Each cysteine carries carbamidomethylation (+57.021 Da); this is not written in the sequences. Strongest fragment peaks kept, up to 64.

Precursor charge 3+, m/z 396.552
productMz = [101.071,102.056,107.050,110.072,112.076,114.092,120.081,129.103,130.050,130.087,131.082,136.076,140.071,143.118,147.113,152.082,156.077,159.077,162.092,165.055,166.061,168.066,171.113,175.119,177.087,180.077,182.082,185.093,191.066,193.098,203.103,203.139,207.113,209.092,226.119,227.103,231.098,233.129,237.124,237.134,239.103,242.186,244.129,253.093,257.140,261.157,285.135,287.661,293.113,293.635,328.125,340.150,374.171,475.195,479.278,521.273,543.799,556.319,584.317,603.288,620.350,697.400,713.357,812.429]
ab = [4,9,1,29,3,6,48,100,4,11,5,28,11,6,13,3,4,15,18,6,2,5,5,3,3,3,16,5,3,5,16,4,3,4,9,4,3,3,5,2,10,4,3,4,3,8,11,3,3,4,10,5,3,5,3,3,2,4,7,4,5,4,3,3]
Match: KDNKQEAINK
Match confidence: good
Chemical formula: C49H86N16O18 | Monoisotopic mass: 1186.6306 Da | Cleavages seen: 4 of 9 | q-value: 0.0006 | Protein: Beta-defensin (A0A3Q2HBB8) | Position in protein: 77-86 | Protein's organism: Equus caballus | Order not fixed by the main ion series: K1-D2, N3-Q5, E6-I8
Peak assignments:
mz,ion
147.113,y(1)
261.157,y(2)
131.082,y(2)^2
287.661,y(5)^2
244.129,b(2)
521.273,b(9)^2
129.103,y(1)-18
130.087,y(1)-17
226.119,b(2)-18
227.103,b(2)-17
101.071,imm. Q
102.056,imm. E

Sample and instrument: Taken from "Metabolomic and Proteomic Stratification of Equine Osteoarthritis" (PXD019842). Origin (species): Equus caballus. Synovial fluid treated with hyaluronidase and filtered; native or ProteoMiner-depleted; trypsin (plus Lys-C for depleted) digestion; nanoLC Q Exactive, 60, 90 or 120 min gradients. Experimental condition: material: synovial fluid; extract: ProteoMiner depleted. The protease used was trypsin. For these measurements the instrument was Q Exactive.